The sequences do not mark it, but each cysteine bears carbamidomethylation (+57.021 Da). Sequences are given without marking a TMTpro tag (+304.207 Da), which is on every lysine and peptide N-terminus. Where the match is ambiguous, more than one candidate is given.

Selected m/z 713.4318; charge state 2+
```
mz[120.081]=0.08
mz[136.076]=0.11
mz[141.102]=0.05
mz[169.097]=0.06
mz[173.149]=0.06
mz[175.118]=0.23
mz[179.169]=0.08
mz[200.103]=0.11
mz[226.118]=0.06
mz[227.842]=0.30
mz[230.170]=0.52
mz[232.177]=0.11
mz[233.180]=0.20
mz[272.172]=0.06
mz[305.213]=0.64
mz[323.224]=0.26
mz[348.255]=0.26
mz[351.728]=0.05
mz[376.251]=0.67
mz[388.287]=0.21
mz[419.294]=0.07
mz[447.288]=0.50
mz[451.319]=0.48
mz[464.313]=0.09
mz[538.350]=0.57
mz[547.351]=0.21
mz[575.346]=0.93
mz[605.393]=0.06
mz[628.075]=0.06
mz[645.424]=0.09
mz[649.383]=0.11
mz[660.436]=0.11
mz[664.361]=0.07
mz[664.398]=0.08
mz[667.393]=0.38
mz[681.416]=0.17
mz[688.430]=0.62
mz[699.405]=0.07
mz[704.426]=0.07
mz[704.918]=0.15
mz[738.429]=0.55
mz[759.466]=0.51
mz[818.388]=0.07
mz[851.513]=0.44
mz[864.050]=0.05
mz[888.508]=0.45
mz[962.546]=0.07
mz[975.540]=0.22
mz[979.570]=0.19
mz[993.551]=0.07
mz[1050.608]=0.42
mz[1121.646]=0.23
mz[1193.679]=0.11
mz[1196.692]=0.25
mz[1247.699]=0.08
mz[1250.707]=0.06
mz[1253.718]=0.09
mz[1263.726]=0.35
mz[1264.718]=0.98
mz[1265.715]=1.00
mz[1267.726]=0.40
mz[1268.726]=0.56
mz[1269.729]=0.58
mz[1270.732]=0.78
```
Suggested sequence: AAQLAESK 99%
Mods: only the fixed ones | Mass error: +0.4 ppm | Share of listed intensity explained: 50% | Bonds covered: 7 of 7 | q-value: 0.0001 | Protein match: Wings apart-like protein homolog (WAPL, Q7Z5K2) | Organism: Homo sapiens | Measured neutral mass: 1424.849 Da | Order taken from the database: none
Peak identities: [(575.346, "b3"), (376.251, "b1"), (305.213, "cleaved tag"), (688.430, "b4"), (538.350, "y2"), (738.429, "y4"), (759.466, "b5"), (447.288, "b2"), (451.319, "y1"), (888.508, "b6"), (851.513, "y5"), (1050.608, "y7"), (667.393, "y3"), (348.255, "a1"), (975.540, "b7"), (547.351, "a3"), (979.570, "y6"), (704.918, "p-NH3(2+)"), (200.103, "internal AQ"), (660.436, "a4"), (649.383, "y3-H2O"), (704.426, "p-H2O(2+)"), (419.294, "a2"), (962.546, "y6-NH3")]

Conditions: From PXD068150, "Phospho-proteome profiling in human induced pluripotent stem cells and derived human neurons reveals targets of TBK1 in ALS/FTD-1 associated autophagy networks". The specimen is from Homo sapiens. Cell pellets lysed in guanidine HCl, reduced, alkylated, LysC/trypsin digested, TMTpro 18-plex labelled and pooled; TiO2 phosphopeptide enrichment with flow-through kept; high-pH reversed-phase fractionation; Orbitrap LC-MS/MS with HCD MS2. Sample details: method: TMTpro 18-plex, Orbitrap HCD MS2. Digestion of the proteins employed trypsin. Method used for fragmentation: HCD.